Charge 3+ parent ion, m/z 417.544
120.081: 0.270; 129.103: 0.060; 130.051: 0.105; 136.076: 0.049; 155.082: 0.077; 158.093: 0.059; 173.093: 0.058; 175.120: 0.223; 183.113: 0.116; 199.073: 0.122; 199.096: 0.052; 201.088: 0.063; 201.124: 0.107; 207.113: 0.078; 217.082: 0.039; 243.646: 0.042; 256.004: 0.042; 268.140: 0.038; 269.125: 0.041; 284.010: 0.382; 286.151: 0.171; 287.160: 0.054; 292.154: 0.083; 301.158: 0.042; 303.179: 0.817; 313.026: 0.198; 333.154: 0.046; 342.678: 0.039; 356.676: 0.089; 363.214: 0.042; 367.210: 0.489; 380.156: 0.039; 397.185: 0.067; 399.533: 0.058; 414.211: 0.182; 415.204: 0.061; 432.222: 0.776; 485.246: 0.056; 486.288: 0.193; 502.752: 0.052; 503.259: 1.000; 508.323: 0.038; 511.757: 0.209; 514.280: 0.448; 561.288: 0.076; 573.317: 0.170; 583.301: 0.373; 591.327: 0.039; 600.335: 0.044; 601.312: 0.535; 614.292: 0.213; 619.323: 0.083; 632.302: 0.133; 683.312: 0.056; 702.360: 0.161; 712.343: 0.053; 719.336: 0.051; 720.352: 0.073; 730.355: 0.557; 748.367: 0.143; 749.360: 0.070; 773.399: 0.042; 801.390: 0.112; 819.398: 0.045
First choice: (ac)-SVRFSEAEQR
Conf.: 99%
Modifications: acetylation on the N-terminus | Explained intensity: 71% | Backbone bonds with an ion: 8 of 9 | From protein: DNA replication licensing factor MCM7 (MCM7, P33993) | Protein's organism: Homo sapiens | Observed mass: 1249.610 Da | Stretches of unproven order: R3-F4
Identified fragments:
ion	m/z
imm(F)	120.081
b1	130.051
y1-NH3	158.093
int. EA-CO	173.093
y1	175.120
int. SE-H2O	199.073
int. EA	201.088
a2	201.124
int. SE	217.082
y2-NH3	286.151
b5-H2O(2+)	301.158
y2	303.179
b3-H2O	367.210
y3-H2O	414.211
y3	432.222
y4-H2O	485.246
y8-H2O(2+)	502.752
y4	503.259
y8(2+)	511.757
b4-H2O	514.280
y9(2+)	561.288
a5	591.327
b5-H2O	601.312
y5-H2O	614.292
b5	619.323
y5	632.302
y6	719.336
b6-H2O	730.355
b6	748.367
b7-H2O	801.390
b7	819.398

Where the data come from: Organism of origin: Homo sapiens. The digest was prepared with trypsin. The data were collected using HCD fragmentation.